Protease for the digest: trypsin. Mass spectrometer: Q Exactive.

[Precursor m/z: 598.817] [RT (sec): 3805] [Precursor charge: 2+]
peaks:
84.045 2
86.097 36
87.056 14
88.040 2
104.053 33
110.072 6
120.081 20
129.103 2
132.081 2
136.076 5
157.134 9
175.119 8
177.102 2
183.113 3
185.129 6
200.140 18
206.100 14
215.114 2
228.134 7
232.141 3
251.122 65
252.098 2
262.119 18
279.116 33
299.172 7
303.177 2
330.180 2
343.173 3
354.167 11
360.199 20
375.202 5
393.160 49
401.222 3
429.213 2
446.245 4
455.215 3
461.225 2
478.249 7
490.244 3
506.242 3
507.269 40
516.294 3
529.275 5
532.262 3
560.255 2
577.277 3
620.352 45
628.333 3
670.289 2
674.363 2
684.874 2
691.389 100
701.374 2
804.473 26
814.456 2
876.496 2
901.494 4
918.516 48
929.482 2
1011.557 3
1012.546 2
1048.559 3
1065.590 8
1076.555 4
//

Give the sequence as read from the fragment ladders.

The precursor, m/z 598.817 with charge state 2+, has neutral mass 1195.619 Da.

The y ladder begins at 19.018 (water plus a proton) and is read from the C-terminus:
y1 175.119: +156.101 = R
y2 232.141: +57.022 = G
y3 303.177: +71.036 = A
y4 360.199: +57.022 = G
y5 507.269: +147.070 = F
y6 620.352: +113.083 = L/I
y7 691.389: +71.037 = A
y8 804.473: +113.084 = L/I
y9 918.516: +114.043 = N
y10 1065.590: +147.074 = F
From the end of the y ladder to the whole peptide (MH+): 131.04 = M

Start at 1.007 (a proton) and follow the b series from the N-terminus:
b2 279.116: +278.109 = a mass that would fit D + Y, or F + M
b3 393.160: +114.044 = N
b4 506.242: +113.082 = L/I
b5 577.277: +71.035 = A

The peptide matched here is MFNIALFGAGR; its mass is calculated as 1195.617 Da. The mass differences alone cannot distinguish L from I.

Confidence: confident, 99%
Ion assignments:
| m/z | ion |
|---|---|
| 691.39 | y7 |
| 251.12 | a2 |
| 393.16 | b3 |
| 918.52 | y9 |
| 620.35 | y6 |
| 507.27 | y5 |
| 86.10 | imm. L/I |
| 279.12 | b2 |
| 104.05 | imm. M |
| 804.47 | y8 |
| 360.20 | y4 |
| 120.08 | imm. F |
| 200.14 | internal NI-CO |
| 262.12 | internal FN |
| 87.06 | imm. N |
| 157.13 | internal IA-CO |
| 175.12 | y1 |
| 1065.59 | y10 |
| 228.13 | internal NI |
| 299.17 | internal NIA |
| 478.25 | a4 |
| 185.13 | internal IA |
| 375.20 | internal FNI |
| 901.49 | y9-NH3 |
| 446.25 | internal FNIA |
| 506.24 | b4 |
| 577.28 | b5 |
| 232.14 | y2 |
| 343.17 | y4-NH3 |
| 490.24 | y5-NH3 |
| 1048.56 | y10-NH3 |
| 215.11 | y2-NH3 |
| 674.36 | y7-NH3 |
| 303.18 | y3 |
| 560.26 | b5-NH3 |